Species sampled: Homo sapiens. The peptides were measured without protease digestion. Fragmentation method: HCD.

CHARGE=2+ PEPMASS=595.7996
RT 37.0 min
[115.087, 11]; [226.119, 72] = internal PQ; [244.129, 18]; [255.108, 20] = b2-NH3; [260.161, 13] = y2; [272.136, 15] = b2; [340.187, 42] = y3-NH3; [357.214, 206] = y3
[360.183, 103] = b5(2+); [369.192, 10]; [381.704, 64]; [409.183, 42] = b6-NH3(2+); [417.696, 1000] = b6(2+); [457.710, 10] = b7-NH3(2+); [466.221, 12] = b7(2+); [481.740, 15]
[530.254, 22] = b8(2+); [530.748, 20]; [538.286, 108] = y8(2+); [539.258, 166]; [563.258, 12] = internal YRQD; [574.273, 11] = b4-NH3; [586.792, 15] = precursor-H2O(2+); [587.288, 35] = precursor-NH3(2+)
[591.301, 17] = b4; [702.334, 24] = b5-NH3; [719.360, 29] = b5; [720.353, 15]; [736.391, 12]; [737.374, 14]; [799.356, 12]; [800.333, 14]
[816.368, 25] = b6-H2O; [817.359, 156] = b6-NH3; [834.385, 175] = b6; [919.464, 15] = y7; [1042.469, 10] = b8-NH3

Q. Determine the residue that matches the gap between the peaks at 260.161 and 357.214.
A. The interval measures 97.053 and matches proline (P), residue mass 97.053.

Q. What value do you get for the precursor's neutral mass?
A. With 1.00728 as the proton mass, (m/z − 1.00728) × 2 = 1189.585 Da.

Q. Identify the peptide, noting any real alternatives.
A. DRYRQDPQL (0.99)

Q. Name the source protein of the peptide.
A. Nucleotide exchange factor SIL1 (SIL1, Q9H173), residues 410 to 418.

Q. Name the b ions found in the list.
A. b2, b4, b5, b6, b7 and b8.

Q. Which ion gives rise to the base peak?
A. That peak, m/z 417.696, is b6(2+): the first 6 residues (DRYRQD), charge 2+.